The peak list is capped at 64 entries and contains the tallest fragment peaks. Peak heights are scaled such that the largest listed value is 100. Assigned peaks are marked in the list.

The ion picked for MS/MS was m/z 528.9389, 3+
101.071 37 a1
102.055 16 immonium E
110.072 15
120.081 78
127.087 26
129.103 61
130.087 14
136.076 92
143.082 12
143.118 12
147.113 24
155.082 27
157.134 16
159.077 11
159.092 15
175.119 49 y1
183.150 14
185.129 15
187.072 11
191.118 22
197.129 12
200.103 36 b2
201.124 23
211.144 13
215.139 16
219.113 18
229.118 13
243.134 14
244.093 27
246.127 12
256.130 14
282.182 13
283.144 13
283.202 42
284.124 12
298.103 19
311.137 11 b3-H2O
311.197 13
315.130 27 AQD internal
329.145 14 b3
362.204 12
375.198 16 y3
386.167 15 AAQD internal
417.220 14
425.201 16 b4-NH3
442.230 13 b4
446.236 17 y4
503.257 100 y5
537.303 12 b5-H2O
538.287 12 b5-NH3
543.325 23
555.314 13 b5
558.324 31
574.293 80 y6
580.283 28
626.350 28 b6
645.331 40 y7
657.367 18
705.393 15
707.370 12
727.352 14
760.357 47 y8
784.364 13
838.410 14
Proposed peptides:
1. QAELLAAQDAAGAAER (0.99)
PTMs: none; Molecular formula: C65H109N21O25; Precursor error: +2.9 ppm; Intensity explained: 39%; Backbone bonds with an ion: 12 of 15; Source protein: Myosin heavy chain, striated muscle-like isoform X1 (LOC116299520, A0A6P8IE54); Cleavage: one end was not made by the enzyme; Order taken from the database: Q1-A2, A7-Q8, A14-E15

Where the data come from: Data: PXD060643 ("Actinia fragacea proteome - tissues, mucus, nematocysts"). The sample comes from Actinia fragacea. Conditions of this sample: extract: SDT buffer protein extract, trypsin digest. Protein cleavage by trypsin. Instrument: Q Exactive HF, HCD.